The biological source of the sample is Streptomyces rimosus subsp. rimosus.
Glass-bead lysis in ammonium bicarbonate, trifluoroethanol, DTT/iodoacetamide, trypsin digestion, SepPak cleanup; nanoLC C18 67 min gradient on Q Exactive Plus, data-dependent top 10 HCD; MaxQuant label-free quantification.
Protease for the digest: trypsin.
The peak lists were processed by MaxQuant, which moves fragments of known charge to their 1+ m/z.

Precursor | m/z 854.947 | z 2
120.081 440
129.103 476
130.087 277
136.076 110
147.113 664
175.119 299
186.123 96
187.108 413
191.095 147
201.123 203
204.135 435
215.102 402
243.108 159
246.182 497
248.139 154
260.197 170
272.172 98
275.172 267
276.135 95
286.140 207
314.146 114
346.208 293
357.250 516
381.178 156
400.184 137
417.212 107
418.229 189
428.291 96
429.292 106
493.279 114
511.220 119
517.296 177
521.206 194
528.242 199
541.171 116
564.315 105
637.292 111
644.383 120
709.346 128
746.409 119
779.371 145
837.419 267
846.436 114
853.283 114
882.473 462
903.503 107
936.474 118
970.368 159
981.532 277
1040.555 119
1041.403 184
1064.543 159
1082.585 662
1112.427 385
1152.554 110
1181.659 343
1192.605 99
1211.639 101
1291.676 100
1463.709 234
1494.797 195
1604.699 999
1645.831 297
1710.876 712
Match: DVANQVTVHEVVGDVK - 0.99
Mods: none | Monoisotopic mass: 1707.8792 Da | Share of listed intensity explained: 42% | Cleavages seen: 11 of 15 | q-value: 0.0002 | Source protein: Ribose-phosphate pyrophosphokinase (prs, A0ABY3Z6E0) | Location: 206-221
Annotated peaks: {"147.113": "y1", "246.182": "y2", "418.229": "y4", "517.296": "y5", "882.473": "y8", "981.532": "y9", "1082.585": "y10", "1181.659": "y11", "1494.797": "y14", "215.102": "b2", "286.140": "b3", "400.184": "b4", "528.242": "b5", "1192.605": "b11", "1291.676": "b12", "1463.709": "b14", "129.103": "y1-H2O", "130.087": "y1-NH3", "511.220": "b5-NH3", "187.108": "a2", "846.436": "p-NH3²⁺", "314.146": "ANQ internal"}